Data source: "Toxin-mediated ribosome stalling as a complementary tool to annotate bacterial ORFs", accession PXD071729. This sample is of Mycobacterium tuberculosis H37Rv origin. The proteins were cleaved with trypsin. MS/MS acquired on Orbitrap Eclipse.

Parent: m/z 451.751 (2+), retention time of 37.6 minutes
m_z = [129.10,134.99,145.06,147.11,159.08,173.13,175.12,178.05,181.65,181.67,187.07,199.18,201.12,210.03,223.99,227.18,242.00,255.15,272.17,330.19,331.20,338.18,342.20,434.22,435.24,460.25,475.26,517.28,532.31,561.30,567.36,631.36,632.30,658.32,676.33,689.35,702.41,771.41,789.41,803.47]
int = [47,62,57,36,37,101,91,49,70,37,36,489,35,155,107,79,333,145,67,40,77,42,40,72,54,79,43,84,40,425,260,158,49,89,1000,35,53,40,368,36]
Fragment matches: 175.12 (y1) | 199.18 (a2) | 227.18 (b2) | 255.15 (y2-NH3) | 272.17 (y2) | 342.20 (b3) | 460.25 (y4) | 561.30 (y5) | 658.32 (y6-H2O) | 676.33 (y6) | 771.41 (y7-H2O) | 789.41 (y7)
Peptide: ILDTSTPR
Match probability: 0.99
Mods: none
Theoretical neutral mass: 901.4869 Da
Intensity explained: 57%
Bond coverage: 6 of 7
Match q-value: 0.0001
Observed mass: 901.487 Da
Order taken from the database: S5-T6